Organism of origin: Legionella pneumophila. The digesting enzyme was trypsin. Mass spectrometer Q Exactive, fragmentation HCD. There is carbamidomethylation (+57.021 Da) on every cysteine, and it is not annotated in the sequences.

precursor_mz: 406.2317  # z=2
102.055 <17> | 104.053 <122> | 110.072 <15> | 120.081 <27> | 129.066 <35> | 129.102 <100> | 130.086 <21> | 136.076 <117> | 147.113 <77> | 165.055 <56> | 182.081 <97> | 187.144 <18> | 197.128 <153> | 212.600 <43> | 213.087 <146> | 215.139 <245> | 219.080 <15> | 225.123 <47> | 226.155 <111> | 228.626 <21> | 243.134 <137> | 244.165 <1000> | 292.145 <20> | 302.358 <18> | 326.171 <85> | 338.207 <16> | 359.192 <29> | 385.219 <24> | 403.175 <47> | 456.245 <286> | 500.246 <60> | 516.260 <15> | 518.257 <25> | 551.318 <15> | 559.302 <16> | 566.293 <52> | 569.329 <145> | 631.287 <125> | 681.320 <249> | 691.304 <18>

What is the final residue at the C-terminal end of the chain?
The residue is lysine (K).

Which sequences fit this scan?
EILPDPK, probability 99%

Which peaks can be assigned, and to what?
a1 = 102.055, y1-18 = 129.102, y1-17 = 130.086, y1 = 147.113, internal PD = 213.087, a2 = 215.139, b2-18 = 225.123, y2-18 = 226.155, y4^2 = 228.626, b2 = 243.134, y2 = 244.165, internal LPD = 326.171, b3-18 = 338.207, y3 = 359.192, y4 = 456.245, y5-18 = 551.318, y5 = 569.329